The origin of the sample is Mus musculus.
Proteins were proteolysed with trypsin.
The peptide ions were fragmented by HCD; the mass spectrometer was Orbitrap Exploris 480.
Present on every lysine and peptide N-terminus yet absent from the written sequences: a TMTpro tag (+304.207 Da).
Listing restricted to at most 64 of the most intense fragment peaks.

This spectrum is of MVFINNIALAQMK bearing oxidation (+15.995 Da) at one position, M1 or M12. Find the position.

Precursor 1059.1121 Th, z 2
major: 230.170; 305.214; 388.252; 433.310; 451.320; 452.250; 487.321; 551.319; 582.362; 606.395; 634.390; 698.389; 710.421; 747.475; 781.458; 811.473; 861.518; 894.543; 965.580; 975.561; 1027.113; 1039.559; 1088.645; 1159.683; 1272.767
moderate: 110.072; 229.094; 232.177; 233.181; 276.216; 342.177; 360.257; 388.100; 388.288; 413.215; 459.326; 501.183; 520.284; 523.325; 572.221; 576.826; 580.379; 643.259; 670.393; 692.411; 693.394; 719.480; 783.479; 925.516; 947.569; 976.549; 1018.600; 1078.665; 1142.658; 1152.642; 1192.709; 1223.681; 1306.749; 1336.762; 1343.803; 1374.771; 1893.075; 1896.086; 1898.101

The site of modification is M1; the peptide is M[Oxidation]VFINNIALAQMK. What is seen for y2 at 582.362, y4 at 781.458 and y6 at 965.580 fits M1 and does not fit M12.

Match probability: 99%
Assignments: {"451.320": "y1", "582.362": "y2", "710.421": "y3", "781.458": "y4", "894.543": "y5", "965.580": "y6", "1078.665": "y7", "1192.709": "y8", "1306.749": "y9", "452.250": "b1", "551.319": "b2", "698.389": "b3", "811.473": "b4", "925.516": "b5", "1039.559": "b6", "1152.642": "b7", "1223.681": "b8", "1336.762": "b9", "433.310": "y1-H2O", "692.411": "y3-H2O", "693.394": "y3-NH3", "487.321": "b2-CH4SO", "634.390": "b3-CH4SO", "747.475": "b4-CH4SO", "861.518": "b5-CH4SO", "975.561": "b6-CH4SO", "1088.645": "b7-CH4SO", "1159.683": "b8-CH4SO", "1272.767": "b9-CH4SO", "1343.803": "b10-CH4SO", "523.325": "a2", "670.393": "a3", "783.479": "a4", "1027.113": "p-CH4SO 2+", "229.094": "int(NN)", "342.177": "int(INN)", "413.215": "int(NNIA)", "305.214": "cleaved tag"}